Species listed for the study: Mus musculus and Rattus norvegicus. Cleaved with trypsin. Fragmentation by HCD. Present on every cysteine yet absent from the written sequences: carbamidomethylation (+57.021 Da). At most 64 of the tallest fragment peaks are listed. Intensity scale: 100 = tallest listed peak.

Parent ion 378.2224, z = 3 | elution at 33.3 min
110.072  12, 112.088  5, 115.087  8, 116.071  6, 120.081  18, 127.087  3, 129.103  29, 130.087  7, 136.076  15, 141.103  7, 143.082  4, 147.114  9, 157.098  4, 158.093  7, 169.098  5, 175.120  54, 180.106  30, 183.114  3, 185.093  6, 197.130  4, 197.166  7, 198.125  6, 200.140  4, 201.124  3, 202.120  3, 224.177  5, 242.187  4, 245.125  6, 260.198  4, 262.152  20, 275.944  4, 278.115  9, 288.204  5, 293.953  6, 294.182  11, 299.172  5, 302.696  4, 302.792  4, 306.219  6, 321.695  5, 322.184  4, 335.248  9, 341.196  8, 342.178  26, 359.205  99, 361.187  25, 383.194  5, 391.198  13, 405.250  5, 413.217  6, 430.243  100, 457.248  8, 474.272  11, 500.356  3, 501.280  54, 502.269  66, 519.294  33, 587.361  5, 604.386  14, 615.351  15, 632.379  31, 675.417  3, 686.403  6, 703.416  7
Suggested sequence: KLYNIAAPSR
Match probability: 99%
Other possibilities: none
PTMs: none
Theoretical neutral mass: 1131.6400 Da
Mass error: +4.7 ppm
Share of listed intensity explained: 74%
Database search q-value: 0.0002
Order not shown by the fragments: K1-L2
Annotated peaks: 175.120 is y1; 262.152 is y2; 359.205 is y3; 180.106 is y3++; 430.243 is y4; 501.280 is y5; 242.187 is b2; 405.250 is b3; 519.294 is b4; 632.379 is b5; 703.416 is b6; 158.093 is y1-NH3; 245.125 is y2-NH3; 341.196 is y3-H2O; 342.178 is y3-NH3; 413.217 is y4-NH3; 299.172 is y6-NH3++; 224.177 is b2-H2O; 502.269 is b4-NH3; 615.351 is b5-NH3; 604.386 is a5; 675.417 is a6; 115.087 is int(AA-CO); 141.103 is int(AP-CO); 143.082 is int(AA); 157.098 is int(PS-CO); 169.098 is int(AP); 185.093 is int(PS); 278.115 is int(YN); 391.198 is int(LYN); 112.088 is Imm-R-NH3; 136.076 is Imm-Y